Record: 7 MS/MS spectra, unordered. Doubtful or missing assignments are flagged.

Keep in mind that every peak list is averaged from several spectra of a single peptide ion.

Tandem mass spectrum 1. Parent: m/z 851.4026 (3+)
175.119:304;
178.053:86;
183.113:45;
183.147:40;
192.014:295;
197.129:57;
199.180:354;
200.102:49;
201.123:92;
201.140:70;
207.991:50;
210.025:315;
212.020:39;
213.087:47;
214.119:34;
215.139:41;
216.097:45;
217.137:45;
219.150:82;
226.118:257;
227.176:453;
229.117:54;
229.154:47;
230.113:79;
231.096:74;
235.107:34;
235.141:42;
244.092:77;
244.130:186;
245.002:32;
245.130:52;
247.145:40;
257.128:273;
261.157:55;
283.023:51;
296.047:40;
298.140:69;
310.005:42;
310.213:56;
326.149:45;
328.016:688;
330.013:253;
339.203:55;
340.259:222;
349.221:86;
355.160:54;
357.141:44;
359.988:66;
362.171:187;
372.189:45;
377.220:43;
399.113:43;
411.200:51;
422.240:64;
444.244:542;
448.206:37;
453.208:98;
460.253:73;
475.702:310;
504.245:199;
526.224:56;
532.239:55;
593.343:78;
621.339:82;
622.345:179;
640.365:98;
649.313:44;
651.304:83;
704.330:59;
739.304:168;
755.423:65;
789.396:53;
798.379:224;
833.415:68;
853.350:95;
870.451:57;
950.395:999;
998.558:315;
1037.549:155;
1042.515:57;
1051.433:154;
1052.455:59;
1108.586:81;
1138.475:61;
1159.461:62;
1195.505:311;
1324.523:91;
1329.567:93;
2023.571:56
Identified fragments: {"175.119": "y1", "453.208": "y3", "739.304": "y6", "853.350": "y7", "950.395": "y8", "475.702": "y8(2+)", "1051.433": "y9", "526.224": "y9(2+)", "1138.475": "y10", "1195.505": "y11", "1324.523": "y12", "227.176": "b2", "340.259": "b3", "199.180": "a2"}
Assignment: IILMQAAN(+0.98)TGLTEGSTPNGNDYDR
Confidence: very high
Matched intensity: 33%

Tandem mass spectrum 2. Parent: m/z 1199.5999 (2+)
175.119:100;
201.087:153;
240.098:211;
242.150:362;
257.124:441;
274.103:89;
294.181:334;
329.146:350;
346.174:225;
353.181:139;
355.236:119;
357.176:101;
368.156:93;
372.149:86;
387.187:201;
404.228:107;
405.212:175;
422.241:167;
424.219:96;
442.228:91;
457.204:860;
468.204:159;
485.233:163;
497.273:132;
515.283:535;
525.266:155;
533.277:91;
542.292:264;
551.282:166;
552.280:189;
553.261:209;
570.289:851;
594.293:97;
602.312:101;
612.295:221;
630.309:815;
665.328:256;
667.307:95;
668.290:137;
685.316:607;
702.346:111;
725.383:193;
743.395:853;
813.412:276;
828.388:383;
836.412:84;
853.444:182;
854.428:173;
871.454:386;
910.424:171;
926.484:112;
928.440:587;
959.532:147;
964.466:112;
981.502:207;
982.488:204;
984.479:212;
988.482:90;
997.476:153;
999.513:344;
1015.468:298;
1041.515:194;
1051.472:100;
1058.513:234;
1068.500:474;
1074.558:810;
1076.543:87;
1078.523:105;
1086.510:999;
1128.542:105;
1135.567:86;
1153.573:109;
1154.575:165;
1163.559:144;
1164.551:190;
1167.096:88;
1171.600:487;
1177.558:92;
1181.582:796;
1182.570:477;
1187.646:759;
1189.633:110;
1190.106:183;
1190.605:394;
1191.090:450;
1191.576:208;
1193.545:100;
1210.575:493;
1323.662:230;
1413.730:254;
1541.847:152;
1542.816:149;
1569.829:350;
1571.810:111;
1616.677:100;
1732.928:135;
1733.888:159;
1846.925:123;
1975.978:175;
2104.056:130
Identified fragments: {"294.181": "y2", "422.241": "y3", "551.282": "y4", "928.440": "y7", "242.150": "b2", "355.236": "b3", "959.532": "b8", "1074.558": "b9", "1187.646": "b10", "1413.730": "b12", "1569.829": "b14", "404.228": "y3-H2O", "405.212": "y3-NH3", "533.277": "y4-H2O", "910.424": "y7-H2O", "1193.545": "y10-H2O", "1541.847": "a14", "1190.605": "precursor-H2O(2+)", "1191.090": "precursor-NH3(2+)", "1191.576": "precursor-NH3(2+) isotope"}
Assignment: IQLYVARDDLPEGVYN(+0.98)EQFK
Confidence: very high
Matched intensity: 23%

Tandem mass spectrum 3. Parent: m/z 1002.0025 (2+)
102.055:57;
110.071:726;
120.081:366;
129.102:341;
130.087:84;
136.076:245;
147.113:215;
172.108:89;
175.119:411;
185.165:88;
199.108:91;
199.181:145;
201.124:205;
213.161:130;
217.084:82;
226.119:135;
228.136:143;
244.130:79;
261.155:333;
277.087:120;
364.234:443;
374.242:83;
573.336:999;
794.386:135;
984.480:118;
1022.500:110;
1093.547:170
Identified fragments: {"147.113": "y1", "261.155": "y2", "374.242": "y3", "364.234": "b3", "794.386": "b7", "1022.500": "b9", "1093.547": "b10", "129.102": "y1-H2O", "130.087": "y1-NH3", "244.130": "y2-NH3", "199.181": "a2", "228.136": "int(IN)", "277.087": "int(M(+15.99)E)", "102.055": "immonium E", "110.071": "immonium H", "120.081": "immonium F"}
Assignment: IIHPM(+15.99)GEIDAM(+15.99)EFLINK
Confidence: high
Matched intensity: 58%

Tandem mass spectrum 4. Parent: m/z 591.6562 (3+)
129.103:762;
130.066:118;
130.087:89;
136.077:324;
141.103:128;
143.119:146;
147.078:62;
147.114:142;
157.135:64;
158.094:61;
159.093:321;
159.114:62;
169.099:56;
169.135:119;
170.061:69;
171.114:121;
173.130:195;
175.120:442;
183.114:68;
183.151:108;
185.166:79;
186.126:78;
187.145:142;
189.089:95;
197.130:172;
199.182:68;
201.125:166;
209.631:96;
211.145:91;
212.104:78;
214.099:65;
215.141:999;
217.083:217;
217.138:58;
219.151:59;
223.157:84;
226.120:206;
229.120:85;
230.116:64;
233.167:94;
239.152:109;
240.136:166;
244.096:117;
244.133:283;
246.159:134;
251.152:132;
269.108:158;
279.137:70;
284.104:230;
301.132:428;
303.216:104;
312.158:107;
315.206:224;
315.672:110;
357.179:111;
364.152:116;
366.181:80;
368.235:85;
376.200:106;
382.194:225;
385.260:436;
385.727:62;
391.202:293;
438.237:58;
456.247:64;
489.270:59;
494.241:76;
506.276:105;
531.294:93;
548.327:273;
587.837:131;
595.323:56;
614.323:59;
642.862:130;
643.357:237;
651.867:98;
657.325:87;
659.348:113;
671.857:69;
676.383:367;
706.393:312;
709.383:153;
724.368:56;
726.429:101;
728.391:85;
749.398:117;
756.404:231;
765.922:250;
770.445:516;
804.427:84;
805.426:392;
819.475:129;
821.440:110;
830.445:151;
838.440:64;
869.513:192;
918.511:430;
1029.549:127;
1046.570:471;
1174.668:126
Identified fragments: {"175.120": "y1", "385.260": "y3", "548.327": "y4", "676.383": "y5", "805.426": "y6", "918.511": "y7", "1046.570": "y8", "1174.668": "y9", "587.837": "y9(2+)", "651.867": "y10(2+)", "709.383": "y11(2+)", "765.922": "y12(2+)", "830.445": "y13(2+)", "158.094": "y1-NH3", "368.235": "y3-NH3", "531.294": "y4-NH3", "1029.549": "y8-NH3", "642.862": "y10-H2O(2+)", "643.357": "y10-NH3(2+)", "821.440": "y13-H2O(2+)", "838.440": "b7-NH3", "215.141": "a2", "357.179": "int(LDQ)", "136.077": "immonium Y"}
Assignment: IELDQKQLEQYPLR
Confidence: very high
Matched intensity: 37%

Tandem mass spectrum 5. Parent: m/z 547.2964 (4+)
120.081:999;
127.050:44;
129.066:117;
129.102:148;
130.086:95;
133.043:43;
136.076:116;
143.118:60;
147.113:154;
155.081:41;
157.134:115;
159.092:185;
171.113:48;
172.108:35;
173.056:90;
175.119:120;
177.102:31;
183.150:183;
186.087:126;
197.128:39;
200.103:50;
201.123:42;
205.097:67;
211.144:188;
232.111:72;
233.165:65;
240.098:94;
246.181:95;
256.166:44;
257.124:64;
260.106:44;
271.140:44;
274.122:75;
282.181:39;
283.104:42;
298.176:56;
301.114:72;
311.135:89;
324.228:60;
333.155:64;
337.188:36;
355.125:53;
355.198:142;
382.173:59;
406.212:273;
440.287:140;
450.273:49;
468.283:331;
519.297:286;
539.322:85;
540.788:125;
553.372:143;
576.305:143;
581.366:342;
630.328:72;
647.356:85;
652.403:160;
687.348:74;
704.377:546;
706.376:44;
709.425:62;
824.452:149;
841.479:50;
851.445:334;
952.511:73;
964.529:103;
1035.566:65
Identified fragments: {"147.113": "y1", "246.181": "y2", "406.212": "y3", "519.297": "y4", "647.356": "y5", "704.377": "y6", "851.445": "y7", "964.529": "y8", "1035.566": "y9", "211.144": "b2", "324.228": "b3", "468.283": "b5", "581.366": "b6", "652.403": "b7", "709.425": "b8", "824.452": "b9", "952.511": "b10", "129.102": "y1-H2O", "130.086": "y1-NH3", "630.328": "y5-NH3", "687.348": "y6-NH3", "450.273": "b5-H2O", "183.150": "a2", "440.287": "a5", "553.372": "a6", "129.066": "int(AG)", "143.118": "int(GI-CO)", "171.113": "int(GI)", "172.108": "int(QA-CO)", "173.056": "int(GD)", "177.102": "int(FG-CO)", "186.087": "int(GQ)", "200.103": "int(QA)", "201.123": "int(IS)", "205.097": "int(FG)", "232.111": "int(C(+57.02)V-CO)", "256.166": "int(AAL)", "257.124": "int(QQ)", "260.106": "int(C(+57.02)V)", "271.140": "int(QAA)", "274.122": "int(LC(+57.02))", "298.176": "int(PIS)", "301.114": "int(GDQ)", "333.155": "int(FGQ)", "355.198": "int(PISG)", "539.322": "int(PISGIA)", "120.081": "immonium F", "133.043": "immonium C(cam)"}
Assignment: IPISGIAGDQQAALFGQLC(+57.02)VK
Confidence: very high
Matched intensity: 82%

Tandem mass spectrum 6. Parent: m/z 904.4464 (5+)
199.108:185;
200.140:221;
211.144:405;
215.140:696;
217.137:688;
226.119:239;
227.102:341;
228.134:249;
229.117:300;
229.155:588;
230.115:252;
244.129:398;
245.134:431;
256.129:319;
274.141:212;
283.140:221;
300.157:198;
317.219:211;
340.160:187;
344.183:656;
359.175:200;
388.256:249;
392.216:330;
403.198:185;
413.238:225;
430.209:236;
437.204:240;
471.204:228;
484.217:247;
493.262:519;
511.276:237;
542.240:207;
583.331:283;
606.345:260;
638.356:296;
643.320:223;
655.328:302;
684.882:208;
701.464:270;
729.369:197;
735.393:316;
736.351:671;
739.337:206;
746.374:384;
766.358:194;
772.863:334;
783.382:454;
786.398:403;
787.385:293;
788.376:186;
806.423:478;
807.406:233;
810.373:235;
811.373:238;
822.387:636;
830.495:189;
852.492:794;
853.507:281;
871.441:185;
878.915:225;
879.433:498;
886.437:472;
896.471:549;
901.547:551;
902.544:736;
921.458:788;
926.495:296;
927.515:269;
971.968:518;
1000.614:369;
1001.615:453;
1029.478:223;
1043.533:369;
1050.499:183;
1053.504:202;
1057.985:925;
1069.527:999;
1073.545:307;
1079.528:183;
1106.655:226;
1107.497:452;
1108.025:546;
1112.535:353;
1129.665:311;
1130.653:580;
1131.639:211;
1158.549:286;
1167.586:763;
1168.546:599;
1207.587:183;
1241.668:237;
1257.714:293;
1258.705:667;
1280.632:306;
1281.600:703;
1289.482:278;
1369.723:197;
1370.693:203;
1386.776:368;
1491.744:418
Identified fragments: {"392.216": "y4", "493.262": "y5", "606.345": "y6", "735.393": "y7", "806.423": "y8", "921.458": "y9", "1167.586": "y11", "1029.478": "y19(2+)", "783.382": "b22(3+)", "1050.499": "y10-H2O", "1112.535": "y21-H2O(2+)"}
Assignment: IALC(+57.02)EDAAN(+0.98)HIGRVLRM(+15.99)GPGQALQLFDGSN(+0.98)QVFDAEITSASK
Confidence: low

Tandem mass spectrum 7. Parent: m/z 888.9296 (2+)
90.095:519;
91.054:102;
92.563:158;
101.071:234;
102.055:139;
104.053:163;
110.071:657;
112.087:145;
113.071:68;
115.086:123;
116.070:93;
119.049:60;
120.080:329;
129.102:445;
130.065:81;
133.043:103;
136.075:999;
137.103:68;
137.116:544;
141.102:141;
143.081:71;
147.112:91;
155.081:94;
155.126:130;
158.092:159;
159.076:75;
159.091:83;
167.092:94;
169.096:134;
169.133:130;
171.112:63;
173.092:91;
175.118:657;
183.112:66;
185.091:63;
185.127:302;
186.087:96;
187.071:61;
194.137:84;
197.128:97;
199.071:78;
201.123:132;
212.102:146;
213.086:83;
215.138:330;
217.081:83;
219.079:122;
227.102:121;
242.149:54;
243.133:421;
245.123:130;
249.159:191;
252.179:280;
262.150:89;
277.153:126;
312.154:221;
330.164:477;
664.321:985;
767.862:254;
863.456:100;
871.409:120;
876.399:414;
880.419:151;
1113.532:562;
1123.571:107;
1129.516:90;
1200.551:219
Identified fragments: {"175.118": "y1", "262.150": "y2", "664.321": "y5", "876.399": "y7", "767.862": "y13(2+)", "243.133": "b2", "330.164": "b3", "1113.532": "b10", "158.092": "y1-NH3", "245.123": "y2-NH3", "1129.516": "y9-NH3", "1200.551": "y10-NH3", "312.154": "b3-H2O", "215.138": "a2", "880.419": "precursor-NH3(2+)", "102.055": "immonium E", "104.053": "immonium M", "112.087": "immonium R-NH3", "159.091": "immonium W"}
Assignment: IESMVANRPDWCISR
Confidence: high
Matched intensity: 41%

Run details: The biological source of the sample is Escherichia coli. The experiment used HCD for fragmentation.